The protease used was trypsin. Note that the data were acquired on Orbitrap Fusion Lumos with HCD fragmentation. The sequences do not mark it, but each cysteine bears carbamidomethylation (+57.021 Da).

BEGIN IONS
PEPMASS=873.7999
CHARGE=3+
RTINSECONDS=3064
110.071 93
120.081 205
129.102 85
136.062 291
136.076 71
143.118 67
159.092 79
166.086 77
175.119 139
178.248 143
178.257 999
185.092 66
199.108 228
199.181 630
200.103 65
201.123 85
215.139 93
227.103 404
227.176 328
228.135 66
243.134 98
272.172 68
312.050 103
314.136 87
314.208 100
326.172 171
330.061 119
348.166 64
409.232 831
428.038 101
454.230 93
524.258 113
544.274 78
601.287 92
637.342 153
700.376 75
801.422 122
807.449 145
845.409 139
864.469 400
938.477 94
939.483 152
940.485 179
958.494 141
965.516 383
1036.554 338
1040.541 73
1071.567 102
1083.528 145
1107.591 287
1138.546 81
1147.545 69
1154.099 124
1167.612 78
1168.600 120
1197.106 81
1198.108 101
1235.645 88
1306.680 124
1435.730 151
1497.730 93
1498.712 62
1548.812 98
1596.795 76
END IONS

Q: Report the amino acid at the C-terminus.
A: It is arginine (R).

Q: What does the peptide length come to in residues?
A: Residues: 25.

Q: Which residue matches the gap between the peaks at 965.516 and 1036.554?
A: Gap of 71.038 observed, consistent with residue mass 71.037 for alanine (A).

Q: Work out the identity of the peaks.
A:
175.119 → y_1 +R
409.232 → y_3 +PH
524.258 → y_4 +D
637.342 → y_5 +I
807.449 → y_7 +GI
864.469 → y_8 +G
965.516 → y_9 +T
1036.554 → y_10 +A
1107.591 → y_11 +A
1235.645 → y_12 +Q
1306.680 → y_13 +A
1435.730 → y_14 +E
1548.812 → y_15 +L
1040.541 → y_20(2+)
1197.106 → y_23(2+) +SPE
227.176 → b_2 +LI
314.208 → b_3 +S
958.494 → b_9
1071.567 → b_10 +L
940.485 → b_9-H2O
199.181 → a_2
185.092 → SP internal
199.108 → PE-CO internal
200.103 → AQ internal
201.123 → IS internal
215.139 → LE-CO internal
227.103 → PE internal
228.135 → GGI internal
243.134 → LE internal
314.136 → SPE internal
326.172 → IDP internal
110.071 → imm. H

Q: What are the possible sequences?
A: {"LISPESTVMLLEAQAATGGIIDPHR": "99%"}

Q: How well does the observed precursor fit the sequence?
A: Using the theoretical m/z of 873.7985, one obtains an error of +1.6 ppm.

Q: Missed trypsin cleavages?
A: No, none.